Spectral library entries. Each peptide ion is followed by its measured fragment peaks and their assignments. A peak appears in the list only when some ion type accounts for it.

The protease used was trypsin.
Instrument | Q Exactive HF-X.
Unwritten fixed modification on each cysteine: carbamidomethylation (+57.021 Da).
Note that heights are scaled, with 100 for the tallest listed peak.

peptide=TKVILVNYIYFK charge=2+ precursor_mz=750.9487
120.0810 (70.9) "F immonium"; 129.1020 (37.2) "y1-H2O"; 130.0860 (11.2) "y1-NH3"; 136.0760 (12.4) "Y immonium"; 147.1130 (31.3) "y1"; 276.1710 (4.7) "y2-H2O"
277.1540 (11.1) "y2-NH3"; 294.1810 (35.3) "y2"; 326.2430 (10.0) "internal VIL"; 327.2020 (20.4) "internal LVN"; 377.1820 (32.1) "internal VNY"; 391.1970 (38.2) "internal NYI"
440.2170 (5.9) "y3-NH3"; 457.2430 (71.7) "y3"; 490.2660 (42.0) "internal LVNY"; 554.2610 (11.4) "internal NYIY"; 570.3280 (29.8) "y4"; 733.3920 (21.1) "y5"
830.4090 (6.5) "y6-NH3"; 847.4340 (54.1) "y6"; 946.5020 (67.9) "y7"; 1059.5870 (100.0) "y8"; 1271.7390 (21.9) "y10"
Est. probability: 95%

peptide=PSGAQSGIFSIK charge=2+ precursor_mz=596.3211
101.0710 (19.7) "Q immonium"; 120.0810 (100.0) "F immonium"; 129.1020 (61.9) "y1-H2O"; 130.0860 (22.6) "y1-NH3"; 147.1120 (35.1) "y1"; 157.0970 (24.3) "a2"
185.0920 (21.4) "b2"; 216.0970 (10.2) "internal SGA"; 224.1030 (9.8) "b3-H2O"; 240.1330 (4.4) "internal SGI-H2O"; 242.1130 (12.4) "b3"; 258.1440 (10.1) "internal SGI"
260.1960 (4.5) "y2"; 285.1550 (19.4) "a4"; 287.1340 (6.4) "internal AQS"; 313.1490 (9.4) "b4"; 347.2280 (10.0) "y3"; 386.2020 (7.4) "internal QSGI"
441.2090 (5.7) "b5"; 494.2960 (11.7) "y4"; 664.4020 (7.5) "y6"; 698.3490 (7.6) "b8"; 751.4320 (21.6) "y7"; 862.4640 (6.3) "y8-NH3"
879.4950 (9.2) "y8"; 950.5250 (6.3) "y9"; 1007.5510 (26.8) "y10"; 1094.5811 (42.2) "y11"
Est. probability: 99%

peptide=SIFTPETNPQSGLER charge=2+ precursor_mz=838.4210
102.0550 (1.2) "E immonium"; 120.0810 (32.6) "F immonium"; 171.1130 (1.4) "internal GL"; 173.1280 (38.4) "a2"; 175.1190 (9.0) "y1"; 181.0970 (1.0) "internal TP-H2O"
199.1080 (7.5) "internal TP"; 201.1230 (36.2) "b2"; 209.0920 (1.4) "internal PE-H2O"; 216.0970 (1.1) "internal TN"; 221.1280 (12.7) "internal FT-CO"; 226.1180 (1.2) "internal PQ"
227.1030 (10.9) "internal PE"; 231.1130 (2.9) "internal FT-H2O"; 249.1230 (20.8) "internal FT"; 261.1590 (1.0) "internal IF"; 304.1590 (1.9) "y2"; 310.1390 (2.9) "internal TPE-H2O"
328.1500 (7.1) "internal TPE"; 330.1810 (2.5) "b3-H2O"; 348.1920 (17.6) "b3"; 393.7080 (2.9) "y7++"; 417.2460 (1.1) "y3"; 421.2470 (1.3) "a4"
429.1980 (1.0) "internal TPET"; 431.2290 (3.0) "b4-H2O"; 442.1930 (6.5) "internal PETN"; 449.2390 (7.5) "b4"; 474.2670 (5.0) "y4"; 561.2990 (6.0) "y5"
605.2970 (7.1) "y11-H2O++"; 614.3010 (27.2) "y11++"; 655.8200 (1.5) "y12-H2O++"; 664.8260 (6.1) "y12++"; 689.3560 (1.8) "y6"; 729.3550 (4.6) "y13-H2O++"
769.3840 (1.7) "y7-NH3"; 786.4110 (43.3) "y7"; 829.4140 (1.4) "prec-H2O++"; 883.4290 (1.7) "y8-NH3"; 900.4530 (14.1) "y8"; 1001.5000 (22.5) "y9"
1112.5330 (1.5) "y10-H2O"; 1130.5439 (8.4) "y10"; 1209.5880 (2.8) "y11-H2O"; 1210.5750 (3.8) "y11-NH3"; 1227.5959 (100.0) "y11"; 1328.6450 (11.5) "y12"
1457.6960 (1.1) "y13-H2O"; 1475.7120 (6.1) "y13"
Est. probability: 99%